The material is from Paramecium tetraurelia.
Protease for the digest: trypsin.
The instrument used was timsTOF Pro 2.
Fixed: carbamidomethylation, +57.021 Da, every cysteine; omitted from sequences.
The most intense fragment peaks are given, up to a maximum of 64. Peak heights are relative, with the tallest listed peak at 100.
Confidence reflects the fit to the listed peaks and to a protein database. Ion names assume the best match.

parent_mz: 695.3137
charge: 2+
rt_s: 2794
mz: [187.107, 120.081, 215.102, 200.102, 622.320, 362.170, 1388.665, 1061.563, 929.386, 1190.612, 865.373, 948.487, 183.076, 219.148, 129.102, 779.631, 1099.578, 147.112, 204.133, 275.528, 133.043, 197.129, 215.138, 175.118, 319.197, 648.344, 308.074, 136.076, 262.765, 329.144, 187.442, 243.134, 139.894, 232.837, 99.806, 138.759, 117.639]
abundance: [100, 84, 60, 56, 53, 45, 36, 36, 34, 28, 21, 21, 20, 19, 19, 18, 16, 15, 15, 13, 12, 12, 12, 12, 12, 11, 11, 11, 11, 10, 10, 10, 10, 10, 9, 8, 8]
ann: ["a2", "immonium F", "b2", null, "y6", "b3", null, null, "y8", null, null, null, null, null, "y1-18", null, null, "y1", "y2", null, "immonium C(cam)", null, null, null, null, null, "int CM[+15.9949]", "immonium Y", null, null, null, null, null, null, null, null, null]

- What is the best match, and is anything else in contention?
  1) DVFVCM[+15.9949]PTGYGK (confidence 99%)

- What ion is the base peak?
  Peak m/z 187.107 -> a2: the first 2 residues (DV), charge 1+, minus CO.